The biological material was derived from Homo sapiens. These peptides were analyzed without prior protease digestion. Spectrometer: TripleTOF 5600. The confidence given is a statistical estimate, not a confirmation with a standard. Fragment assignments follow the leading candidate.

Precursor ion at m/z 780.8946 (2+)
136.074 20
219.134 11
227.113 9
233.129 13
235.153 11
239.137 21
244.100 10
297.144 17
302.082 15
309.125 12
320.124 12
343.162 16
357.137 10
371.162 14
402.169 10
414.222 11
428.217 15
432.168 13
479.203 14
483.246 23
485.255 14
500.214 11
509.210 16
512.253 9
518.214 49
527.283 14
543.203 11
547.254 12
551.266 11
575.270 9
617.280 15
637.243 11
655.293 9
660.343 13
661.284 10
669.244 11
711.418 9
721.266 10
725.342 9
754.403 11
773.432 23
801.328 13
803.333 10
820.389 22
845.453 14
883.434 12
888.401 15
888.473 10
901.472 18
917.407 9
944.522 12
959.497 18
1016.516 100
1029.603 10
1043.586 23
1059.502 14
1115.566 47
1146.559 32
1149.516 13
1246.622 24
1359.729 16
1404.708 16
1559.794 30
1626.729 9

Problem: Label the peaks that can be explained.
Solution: 547.254: y5, 660.343: y6 +L, 773.432: y7 +I, 888.473: y8 +D, 959.497: y9 +A, 1016.516: y10 +G, 1115.566: y11 +V, 1246.622: y12 +M, 1404.708: y14 +GT, 901.472: b10, 402.169: y3-17, 428.217: b5-18, 527.283: b6-18, 883.434: b10-18, 244.100: int GAD, 343.162: int VGAD, 414.222: int AGRE

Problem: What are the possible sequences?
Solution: GVGTMVGADILAGRED - 99%

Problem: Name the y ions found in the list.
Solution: y5, y6, y7, y8, y9, y10, y11, y12 and y14.

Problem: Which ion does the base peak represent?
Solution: m/z 1016.516 represents y10, namely the last 10 residues (GADILAGRED), charge 1+.